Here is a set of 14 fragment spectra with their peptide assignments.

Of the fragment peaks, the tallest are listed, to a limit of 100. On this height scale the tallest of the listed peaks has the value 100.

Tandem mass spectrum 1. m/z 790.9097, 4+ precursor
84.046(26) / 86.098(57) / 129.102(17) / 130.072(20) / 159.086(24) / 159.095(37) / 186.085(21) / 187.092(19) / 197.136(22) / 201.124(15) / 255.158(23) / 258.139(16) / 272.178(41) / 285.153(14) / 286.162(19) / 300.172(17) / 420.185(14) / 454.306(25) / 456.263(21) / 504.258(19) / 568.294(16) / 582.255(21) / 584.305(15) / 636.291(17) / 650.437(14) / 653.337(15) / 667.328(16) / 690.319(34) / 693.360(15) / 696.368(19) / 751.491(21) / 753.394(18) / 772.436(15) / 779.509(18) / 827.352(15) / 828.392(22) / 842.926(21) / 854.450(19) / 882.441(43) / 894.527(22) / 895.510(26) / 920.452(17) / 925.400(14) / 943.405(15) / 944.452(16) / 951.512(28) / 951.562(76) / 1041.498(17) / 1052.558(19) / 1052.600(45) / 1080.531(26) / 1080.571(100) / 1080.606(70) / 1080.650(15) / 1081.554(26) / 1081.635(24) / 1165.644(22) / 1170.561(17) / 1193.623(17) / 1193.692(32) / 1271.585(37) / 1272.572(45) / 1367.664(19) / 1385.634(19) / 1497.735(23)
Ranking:
  VVVRPVEDGEIQGVWLLTEVDHWNNEK, good
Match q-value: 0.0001
Order not fixed by the main ion series: V1-R4, P5-V6, E7-G9, I11-Q12, G13-W15, T18-H22, W23-K27
Peak annotations: 86.098 L/I immonium, 129.102 y1-H2O, 187.092 y3-NH3²⁺, 285.153 QGV internal, 454.306 b4, 456.263 GVWL internal, 636.291 y10²⁺, 650.437 b6, 690.319 y5, 920.452 y15²⁺, 951.512 b9, 1080.571 b10, 1271.585 y10, 1497.735 y12

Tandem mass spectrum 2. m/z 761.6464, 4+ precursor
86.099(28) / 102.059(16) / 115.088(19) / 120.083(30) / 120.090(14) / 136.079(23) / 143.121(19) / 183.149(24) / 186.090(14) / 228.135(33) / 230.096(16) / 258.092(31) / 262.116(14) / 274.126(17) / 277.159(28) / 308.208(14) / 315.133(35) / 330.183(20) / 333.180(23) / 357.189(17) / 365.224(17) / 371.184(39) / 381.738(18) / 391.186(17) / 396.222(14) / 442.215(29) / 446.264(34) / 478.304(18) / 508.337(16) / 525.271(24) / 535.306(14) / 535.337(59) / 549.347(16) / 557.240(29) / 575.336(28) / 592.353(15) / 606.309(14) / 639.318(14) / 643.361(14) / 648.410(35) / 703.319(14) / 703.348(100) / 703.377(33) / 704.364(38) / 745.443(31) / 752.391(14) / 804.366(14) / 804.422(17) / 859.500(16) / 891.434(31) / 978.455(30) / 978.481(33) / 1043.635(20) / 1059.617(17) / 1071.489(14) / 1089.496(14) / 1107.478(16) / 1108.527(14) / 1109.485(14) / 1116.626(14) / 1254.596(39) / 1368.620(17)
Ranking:
  VAGPPILNPIANEIYLNFESSTPC(+57.02)LADK, good
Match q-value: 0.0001
Order not fixed by the main ion series: V1-G3, P4-L7, N8-P9, I10-A11, N12-L16, N17-E19, S21-T22, P23-C24, A26-K28
Peak annotations: 86.099 L/I immonium, 120.083 F immonium, 136.079 Y immonium, 143.121 a2, 228.135 b3, 315.133 ANE internal, 333.180 y3, 442.215 PC(+57.02)LA internal, 446.264 y4, 525.271 PIANE internal, 557.240 PC(+57.02)LAD internal, 648.410 b7, 703.348 y6, 859.500 b9, 891.434 y8, 978.455 y9, 1043.635 b11, 1089.496 y10-H2O, 1368.620 y12

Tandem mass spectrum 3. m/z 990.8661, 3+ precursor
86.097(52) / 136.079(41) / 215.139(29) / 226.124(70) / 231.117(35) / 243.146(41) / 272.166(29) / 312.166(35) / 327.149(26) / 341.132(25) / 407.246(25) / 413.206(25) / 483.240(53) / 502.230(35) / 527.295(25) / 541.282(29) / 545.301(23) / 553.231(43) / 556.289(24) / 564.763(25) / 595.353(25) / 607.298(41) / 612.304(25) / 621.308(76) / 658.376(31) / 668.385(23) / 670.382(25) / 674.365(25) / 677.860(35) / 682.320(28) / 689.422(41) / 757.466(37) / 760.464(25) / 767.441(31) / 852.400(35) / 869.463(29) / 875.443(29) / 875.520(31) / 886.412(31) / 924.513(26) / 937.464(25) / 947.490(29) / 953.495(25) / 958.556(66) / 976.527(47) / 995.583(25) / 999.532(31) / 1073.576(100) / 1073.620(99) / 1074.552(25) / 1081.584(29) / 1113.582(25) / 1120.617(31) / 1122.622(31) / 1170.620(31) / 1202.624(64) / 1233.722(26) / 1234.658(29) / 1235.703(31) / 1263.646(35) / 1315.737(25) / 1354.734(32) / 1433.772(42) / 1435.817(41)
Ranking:
  EIDKNDHLYILLSTLEPTDAGILGTTK, good
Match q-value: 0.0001
Order not fixed by the main ion series: E1-H7, L12-L15, T18-D19, G21-K27
Peak annotations: 86.097 L/I immonium, 215.139 a2, 483.240 b8²⁺, 527.295 HLYI internal, 564.763 b9²⁺, 612.304 b10-H2O²⁺, 621.308 b10²⁺, 677.860 b11²⁺, 689.422 y7, 760.464 y8, 852.400 b7, 976.527 y10, 1073.576 y11, 1202.624 y12, 1234.658 y23-NH3²⁺

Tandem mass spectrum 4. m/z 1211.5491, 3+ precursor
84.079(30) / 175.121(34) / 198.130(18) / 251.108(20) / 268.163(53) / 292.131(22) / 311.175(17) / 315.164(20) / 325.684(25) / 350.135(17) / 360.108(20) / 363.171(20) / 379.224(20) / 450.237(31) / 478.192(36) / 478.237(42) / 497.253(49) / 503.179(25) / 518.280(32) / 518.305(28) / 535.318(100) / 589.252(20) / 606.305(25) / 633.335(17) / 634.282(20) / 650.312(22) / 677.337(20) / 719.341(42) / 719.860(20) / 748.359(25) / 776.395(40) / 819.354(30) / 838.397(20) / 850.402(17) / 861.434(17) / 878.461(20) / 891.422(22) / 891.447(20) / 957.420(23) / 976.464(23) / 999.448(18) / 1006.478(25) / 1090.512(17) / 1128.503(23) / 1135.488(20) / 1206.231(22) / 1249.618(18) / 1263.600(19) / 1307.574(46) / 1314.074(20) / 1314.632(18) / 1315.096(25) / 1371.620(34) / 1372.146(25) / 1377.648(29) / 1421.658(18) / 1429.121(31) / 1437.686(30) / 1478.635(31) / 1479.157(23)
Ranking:
  KADYQAVDDEIEANLEEFDISEDDIDDGFRR, good
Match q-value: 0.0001
Order not fixed by the main ion series: K1-D3, Q5-A6, I11-E12, A13-L15, F18-D19, I20-D23, I25-D27, G28-R30
Peak annotations: 175.121 y1, 268.163 y4²⁺, 292.131 YQ internal, 315.164 b3, 350.135 ADY internal, 360.108 DDE internal, 363.171 YQA internal, 450.237 a4, 478.237 b4, 497.253 y8²⁺, 518.280 y4-NH3, 535.318 y4, 589.252 b5-NH3, 677.337 b6, 719.341 y12²⁺, 776.395 b7, 838.397 b15²⁺, 850.402 y14²⁺, 861.434 y7-NH3, 878.461 y7, 891.422 b8, 976.464 y8-NH3, 1090.512 y9-H2O, 1128.503 y19²⁺, 1135.488 b10, 1307.574 y11-NH3, 1314.074 y22²⁺, 1371.620 y23²⁺, 1377.648 b12, 1429.121 y24²⁺, 1437.686 y12, 1478.635 y25²⁺

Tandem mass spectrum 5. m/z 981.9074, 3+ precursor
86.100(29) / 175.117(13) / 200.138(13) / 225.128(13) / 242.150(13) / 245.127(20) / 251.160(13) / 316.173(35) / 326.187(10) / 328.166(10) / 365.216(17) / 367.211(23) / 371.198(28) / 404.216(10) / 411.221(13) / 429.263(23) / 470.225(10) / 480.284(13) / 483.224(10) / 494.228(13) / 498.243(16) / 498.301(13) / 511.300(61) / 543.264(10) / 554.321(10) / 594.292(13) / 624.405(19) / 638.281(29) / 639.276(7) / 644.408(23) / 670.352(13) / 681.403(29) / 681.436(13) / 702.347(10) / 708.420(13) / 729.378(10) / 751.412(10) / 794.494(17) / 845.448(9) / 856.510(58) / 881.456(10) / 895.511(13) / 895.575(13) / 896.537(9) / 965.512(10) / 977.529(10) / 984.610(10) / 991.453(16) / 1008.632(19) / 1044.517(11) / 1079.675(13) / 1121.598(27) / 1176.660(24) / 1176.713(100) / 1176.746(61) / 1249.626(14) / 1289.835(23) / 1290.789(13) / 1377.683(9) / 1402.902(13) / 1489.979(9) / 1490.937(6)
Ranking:
  LQETSVAPFALPTVSLLPAITLGLPAPAR, good
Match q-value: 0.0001
Order not fixed by the main ion series: L1-Q2, T4-A7, P8-A10, L11-S15, I20-T21, G23-L24, P25-A28
Peak annotations: 175.117 y1, 225.128 b2-NH3, 242.150 b2, 326.187 y3-NH3, 371.198 b3, 511.300 y5, 681.403 y7, 729.378 b7, 794.494 y8, 1008.632 y10, 1044.517 b10, 1079.675 y11, 1176.713 y12, 1402.902 y14

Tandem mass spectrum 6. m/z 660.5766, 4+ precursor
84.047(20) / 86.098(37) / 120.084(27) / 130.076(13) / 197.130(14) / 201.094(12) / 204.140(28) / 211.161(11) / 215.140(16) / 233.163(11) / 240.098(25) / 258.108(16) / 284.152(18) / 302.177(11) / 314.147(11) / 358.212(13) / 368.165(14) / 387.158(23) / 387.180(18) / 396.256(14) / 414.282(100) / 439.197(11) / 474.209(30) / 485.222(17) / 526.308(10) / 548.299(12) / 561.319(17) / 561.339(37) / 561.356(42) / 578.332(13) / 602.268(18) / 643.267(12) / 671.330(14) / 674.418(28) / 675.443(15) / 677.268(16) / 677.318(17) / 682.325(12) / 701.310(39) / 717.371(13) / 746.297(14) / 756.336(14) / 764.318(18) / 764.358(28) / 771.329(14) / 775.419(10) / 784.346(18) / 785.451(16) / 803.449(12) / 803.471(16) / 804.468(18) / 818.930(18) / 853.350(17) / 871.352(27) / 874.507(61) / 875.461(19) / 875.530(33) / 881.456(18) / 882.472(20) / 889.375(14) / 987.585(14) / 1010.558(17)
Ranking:
  EQFSQGSPSNC(+57.02)LETSLAEIFPLGK, good
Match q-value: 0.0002
Order not fixed by the main ion series: E1-Q2, F3-S7, P8-S15, F20-K24
Peak annotations: 86.098 L/I immonium, 240.098 b2-H2O, 258.108 b2, 358.212 IFP internal, 561.339 y5, 602.268 b5-H2O, 674.418 y6, 746.297 b7-H2O, 764.318 b7, 785.451 y7-H2O, 803.471 y7, 874.507 y8, 881.456 y16-NH3²⁺, 987.585 y9

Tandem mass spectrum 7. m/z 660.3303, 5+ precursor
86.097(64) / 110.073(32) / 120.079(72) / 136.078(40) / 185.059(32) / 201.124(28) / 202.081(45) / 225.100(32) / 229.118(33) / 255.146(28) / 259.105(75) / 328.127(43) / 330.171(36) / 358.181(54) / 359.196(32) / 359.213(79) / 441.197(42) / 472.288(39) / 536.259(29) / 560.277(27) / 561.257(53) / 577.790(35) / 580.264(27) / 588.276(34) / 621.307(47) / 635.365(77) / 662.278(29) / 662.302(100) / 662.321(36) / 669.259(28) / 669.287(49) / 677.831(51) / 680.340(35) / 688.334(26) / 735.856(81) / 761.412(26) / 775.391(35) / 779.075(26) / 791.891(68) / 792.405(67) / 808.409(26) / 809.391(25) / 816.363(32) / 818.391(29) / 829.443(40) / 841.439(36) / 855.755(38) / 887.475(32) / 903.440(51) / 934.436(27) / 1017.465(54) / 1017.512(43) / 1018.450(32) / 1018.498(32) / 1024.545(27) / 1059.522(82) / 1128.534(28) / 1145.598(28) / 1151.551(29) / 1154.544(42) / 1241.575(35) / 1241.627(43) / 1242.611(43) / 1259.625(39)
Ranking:
  NSGVPDDIFKLDDLSVLDLSHNQLTEC(+57.02)PR, good
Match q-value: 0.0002
Order not fixed by the main ion series: N1-S2, P5-S15, L17-D18, H21-N22, E26-R29
Peak annotations: 86.097 L/I immonium, 110.073 H immonium, 120.079 F immonium, 185.059 b2-NH3, 202.081 b2, 255.146 y2-NH3, 259.105 b3, 358.181 b4, 441.197 PDDI internal, 561.257 y4, 662.302 y5, 677.831 y11²⁺, 775.391 y6, 791.891 y13²⁺, 841.439 y14²⁺, 903.440 y7, 1154.544 y9, 1241.575 y10, 1241.627 y21-H2O²⁺

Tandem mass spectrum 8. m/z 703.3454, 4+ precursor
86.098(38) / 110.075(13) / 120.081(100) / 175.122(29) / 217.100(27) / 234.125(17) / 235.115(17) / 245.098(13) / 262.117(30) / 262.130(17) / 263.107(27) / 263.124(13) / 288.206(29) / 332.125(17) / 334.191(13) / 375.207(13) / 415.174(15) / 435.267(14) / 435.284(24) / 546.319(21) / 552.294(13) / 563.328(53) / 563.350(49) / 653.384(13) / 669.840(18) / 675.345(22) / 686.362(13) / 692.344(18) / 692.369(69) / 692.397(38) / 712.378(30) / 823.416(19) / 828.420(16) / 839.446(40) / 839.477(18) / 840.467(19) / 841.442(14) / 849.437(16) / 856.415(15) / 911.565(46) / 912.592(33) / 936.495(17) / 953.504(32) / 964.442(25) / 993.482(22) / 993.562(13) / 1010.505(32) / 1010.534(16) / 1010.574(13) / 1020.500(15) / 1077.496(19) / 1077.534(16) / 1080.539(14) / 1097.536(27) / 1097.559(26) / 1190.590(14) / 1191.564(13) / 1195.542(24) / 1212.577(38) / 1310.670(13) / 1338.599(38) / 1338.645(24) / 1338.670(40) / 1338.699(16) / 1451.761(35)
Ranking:
  FNLDLTHPVEDGIFDSGNFEQFLR, firm
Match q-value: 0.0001
Order not fixed by the main ion series: F1-N2, D4-G12, I13-F14, G17-N18
Peak annotations: 86.098 L/I immonium, 120.081 F immonium, 175.122 y1, 234.125 a2, 262.117 b2, 288.206 y2, 375.207 b3, 435.267 y3, 563.328 y4, 675.345 y5-NH3, 686.362 b6-H2O, 692.369 y5, 823.416 b7-H2O, 839.446 y6, 993.482 y8-NH3, 1010.505 y8, 1020.500 b9-NH3, 1097.536 y9, 1195.542 y10-NH3, 1212.577 y10, 1338.645 b12

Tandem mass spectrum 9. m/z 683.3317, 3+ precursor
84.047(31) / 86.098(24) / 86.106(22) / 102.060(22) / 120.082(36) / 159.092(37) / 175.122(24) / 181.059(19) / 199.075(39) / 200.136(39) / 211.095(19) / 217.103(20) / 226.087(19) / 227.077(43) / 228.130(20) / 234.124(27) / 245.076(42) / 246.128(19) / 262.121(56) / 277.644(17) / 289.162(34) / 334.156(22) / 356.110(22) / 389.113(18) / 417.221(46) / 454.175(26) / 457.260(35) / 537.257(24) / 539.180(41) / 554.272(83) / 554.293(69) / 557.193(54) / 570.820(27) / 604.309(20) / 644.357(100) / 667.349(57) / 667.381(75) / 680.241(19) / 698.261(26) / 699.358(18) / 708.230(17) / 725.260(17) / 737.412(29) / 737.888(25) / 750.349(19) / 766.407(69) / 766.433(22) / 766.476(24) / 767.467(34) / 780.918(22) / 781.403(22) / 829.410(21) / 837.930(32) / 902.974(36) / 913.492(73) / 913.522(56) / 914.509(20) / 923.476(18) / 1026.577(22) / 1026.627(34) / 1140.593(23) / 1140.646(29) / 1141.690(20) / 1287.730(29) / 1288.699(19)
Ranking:
  EDENSWFNLFVIHQNR, firm
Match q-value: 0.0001
Order not fixed by the main ion series: E1-D2, S5-W6, V11-I12
Peak annotations: 86.098 L/I immonium, 120.082 F immonium, 159.092 W immonium, 175.122 y1, 245.076 b2, 277.644 y4²⁺, 289.162 y2, 356.110 b3-H2O, 417.221 y3, 457.260 y7²⁺, 537.257 y4-NH3, 554.272 y4, 557.193 b5-H2O, 570.820 y9²⁺, 644.357 y10²⁺, 766.433 y6, 780.918 y12²⁺, 829.410 y13-NH3²⁺, 837.930 y13²⁺, 913.492 y7, 1026.577 y8, 1140.646 y9

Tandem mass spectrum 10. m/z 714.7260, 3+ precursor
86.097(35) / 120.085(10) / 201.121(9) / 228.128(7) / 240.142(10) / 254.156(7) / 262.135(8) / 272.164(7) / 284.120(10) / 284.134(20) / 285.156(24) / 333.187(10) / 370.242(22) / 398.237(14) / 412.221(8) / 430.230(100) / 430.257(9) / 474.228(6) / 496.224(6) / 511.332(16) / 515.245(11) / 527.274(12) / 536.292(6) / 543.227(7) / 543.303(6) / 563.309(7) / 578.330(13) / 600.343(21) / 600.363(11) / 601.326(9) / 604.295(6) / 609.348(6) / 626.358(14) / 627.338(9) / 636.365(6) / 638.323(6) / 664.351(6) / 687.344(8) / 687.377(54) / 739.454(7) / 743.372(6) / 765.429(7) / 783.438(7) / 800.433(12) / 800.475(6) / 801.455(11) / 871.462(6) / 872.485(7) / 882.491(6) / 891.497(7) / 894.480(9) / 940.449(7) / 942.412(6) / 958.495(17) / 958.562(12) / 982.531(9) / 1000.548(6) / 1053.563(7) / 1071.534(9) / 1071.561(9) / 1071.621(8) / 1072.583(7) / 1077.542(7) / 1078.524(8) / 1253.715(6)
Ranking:
  IGNILDLC(+57.02)TALSALSGIPADK, firm
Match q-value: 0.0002
Order not fixed by the main ion series: I1-N3, C8-A10, L11-A13, D20-K21
Peak annotations: 86.097 L/I immonium, 262.135 y2, 272.164 y5²⁺, 285.156 b3, 333.187 y3, 398.237 b4, 412.221 y4-H2O, 430.230 y4, 511.332 b5, 563.309 y12-NH3²⁺, 600.343 y6, 626.358 b6, 687.377 y7, 739.454 b7, 783.438 y8-NH3, 800.475 y8, 982.531 b9-H2O, 1053.563 b10-H2O, 1071.561 b10, 1071.621 y11

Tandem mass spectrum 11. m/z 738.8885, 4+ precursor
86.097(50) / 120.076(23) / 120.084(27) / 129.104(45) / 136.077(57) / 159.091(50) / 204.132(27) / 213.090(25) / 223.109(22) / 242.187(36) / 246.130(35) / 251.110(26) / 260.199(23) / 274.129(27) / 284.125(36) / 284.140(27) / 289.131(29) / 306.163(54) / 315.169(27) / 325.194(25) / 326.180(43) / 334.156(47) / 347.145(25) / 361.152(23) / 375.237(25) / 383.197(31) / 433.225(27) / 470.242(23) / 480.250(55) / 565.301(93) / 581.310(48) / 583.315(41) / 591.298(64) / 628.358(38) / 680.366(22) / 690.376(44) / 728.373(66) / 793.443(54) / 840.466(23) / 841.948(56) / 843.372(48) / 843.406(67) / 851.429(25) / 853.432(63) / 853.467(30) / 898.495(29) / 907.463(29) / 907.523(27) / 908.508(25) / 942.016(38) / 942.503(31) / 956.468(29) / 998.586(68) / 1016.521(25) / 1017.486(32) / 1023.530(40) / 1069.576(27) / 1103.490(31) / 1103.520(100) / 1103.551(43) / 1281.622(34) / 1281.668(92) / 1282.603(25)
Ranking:
  LPADVSPINYSLC(+57.02)LKPDLLDFTFEGK, good
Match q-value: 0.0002
Order not fixed by the main ion series: L1-S6, Y10-L12, C13-K15, P16-D17, F21-T22, F23-E24, G25-K26
Peak annotations: 86.097 L/I immonium, 120.084 F immonium, 129.104 y1-H2O, 136.077 Y immonium, 204.132 y2, 284.125 PAD internal, 315.169 y3-H2O, 383.197 PADV internal, 480.250 y4, 565.301 b6-H2O, 583.315 b6, 680.366 b7, 728.373 y6, 793.443 b8, 841.948 y14²⁺, 843.372 y7, 942.503 b17²⁺, 956.468 y8, 1023.530 y17²⁺, 1069.576 y9, 1281.622 y11

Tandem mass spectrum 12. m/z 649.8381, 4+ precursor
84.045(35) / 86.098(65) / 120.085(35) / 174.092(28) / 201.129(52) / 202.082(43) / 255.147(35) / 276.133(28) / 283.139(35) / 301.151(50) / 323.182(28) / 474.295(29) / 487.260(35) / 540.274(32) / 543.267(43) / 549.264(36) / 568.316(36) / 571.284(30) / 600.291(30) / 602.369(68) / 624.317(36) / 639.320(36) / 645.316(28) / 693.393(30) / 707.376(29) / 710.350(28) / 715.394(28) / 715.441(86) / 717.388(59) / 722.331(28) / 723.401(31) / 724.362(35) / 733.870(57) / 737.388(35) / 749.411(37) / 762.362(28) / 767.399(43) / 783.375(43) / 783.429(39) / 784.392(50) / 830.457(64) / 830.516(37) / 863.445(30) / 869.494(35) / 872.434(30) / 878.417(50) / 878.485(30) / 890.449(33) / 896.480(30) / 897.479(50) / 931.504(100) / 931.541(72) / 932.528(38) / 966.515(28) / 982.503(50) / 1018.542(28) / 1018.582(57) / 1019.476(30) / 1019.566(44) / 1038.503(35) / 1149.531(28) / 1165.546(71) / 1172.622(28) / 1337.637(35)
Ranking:
  NSVQQFYSHVFQISTDLQDLVK, good
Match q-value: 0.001
Order not fixed by the main ion series: N1-S2, Q4-F11, Q12-I13, L17-Q18, D19-K22
Peak annotations: 84.045 Q-NH3 immonium, 86.098 L/I immonium, 202.082 b2, 283.139 b3-H2O, 301.151 b3, 474.295 y4, 715.441 y6, 830.457 y7, 931.504 y8, 1018.542 y9, 1337.637 b11

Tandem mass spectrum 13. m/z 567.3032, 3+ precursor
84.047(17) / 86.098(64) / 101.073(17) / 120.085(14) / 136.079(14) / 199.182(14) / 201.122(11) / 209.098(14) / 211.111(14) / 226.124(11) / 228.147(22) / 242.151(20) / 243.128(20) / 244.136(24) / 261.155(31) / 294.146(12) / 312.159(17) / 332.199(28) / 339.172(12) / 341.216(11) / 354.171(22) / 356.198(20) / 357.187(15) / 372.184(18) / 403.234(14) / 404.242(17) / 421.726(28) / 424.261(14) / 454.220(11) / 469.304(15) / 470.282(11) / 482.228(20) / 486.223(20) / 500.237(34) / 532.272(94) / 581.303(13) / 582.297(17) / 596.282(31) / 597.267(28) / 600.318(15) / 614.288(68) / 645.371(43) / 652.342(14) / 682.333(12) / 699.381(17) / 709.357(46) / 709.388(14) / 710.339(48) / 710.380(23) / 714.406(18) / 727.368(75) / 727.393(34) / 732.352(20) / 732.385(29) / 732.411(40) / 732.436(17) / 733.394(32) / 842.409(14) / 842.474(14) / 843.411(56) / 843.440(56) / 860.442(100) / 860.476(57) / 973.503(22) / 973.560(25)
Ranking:
  EELQNLIQSLEAANK, firm
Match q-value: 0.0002
Order not fixed by the main ion series: E1-Q4, S9-L10, N14-K15
Peak annotations: 86.098 L/I immonium, 101.073 Q immonium, 201.122 SL internal, 242.151 LQ internal, 261.155 y2, 332.199 y3, 354.171 b3-H2O, 403.234 y4, 421.726 y8-H2O²⁺, 482.228 b4-H2O, 500.237 b4, 532.272 y5, 614.288 b5, 709.357 b6-H2O, 710.339 b6-NH3, 727.368 b6, 732.385 y7, 843.411 y8-NH3, 860.442 y8

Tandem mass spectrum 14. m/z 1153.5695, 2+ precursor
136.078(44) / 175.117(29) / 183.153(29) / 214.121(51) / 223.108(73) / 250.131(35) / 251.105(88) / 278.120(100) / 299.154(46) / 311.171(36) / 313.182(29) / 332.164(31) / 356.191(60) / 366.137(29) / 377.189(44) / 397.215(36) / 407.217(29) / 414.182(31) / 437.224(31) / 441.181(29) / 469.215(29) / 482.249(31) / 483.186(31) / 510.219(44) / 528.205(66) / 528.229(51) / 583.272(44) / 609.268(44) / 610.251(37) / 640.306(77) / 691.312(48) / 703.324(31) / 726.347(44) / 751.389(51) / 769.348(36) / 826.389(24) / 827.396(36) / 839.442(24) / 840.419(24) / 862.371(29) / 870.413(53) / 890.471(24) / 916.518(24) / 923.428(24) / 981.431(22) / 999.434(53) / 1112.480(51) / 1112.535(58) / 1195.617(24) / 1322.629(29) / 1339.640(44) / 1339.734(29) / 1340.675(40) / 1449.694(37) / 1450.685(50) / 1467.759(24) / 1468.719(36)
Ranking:
  SYYNVVLQNILETENEYSK, firm
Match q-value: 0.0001
Order not fixed by the main ion series: S1-Y2, Y3-N4, N9-I10, E12-T13, N15-E16, Y17-K19
Peak annotations: 136.078 Y immonium, 223.108 a2, 251.105 b2, 397.215 y3, 441.181 YYN internal, 528.205 b4, 609.268 b5-H2O, 610.251 b5-NH3, 640.306 y5, 726.347 b6, 769.348 y6, 839.442 b7, 840.419 y14²⁺, 981.431 y8-H2O, 999.434 y8, 1112.535 y9, 1322.629 y11-NH3, 1339.640 y11, 1449.694 y12-H2O, 1450.685 y12-NH3

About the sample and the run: Origin (species): Homo sapiens. Cleavage enzyme: trypsin. MS instrument: TripleTOF 5600.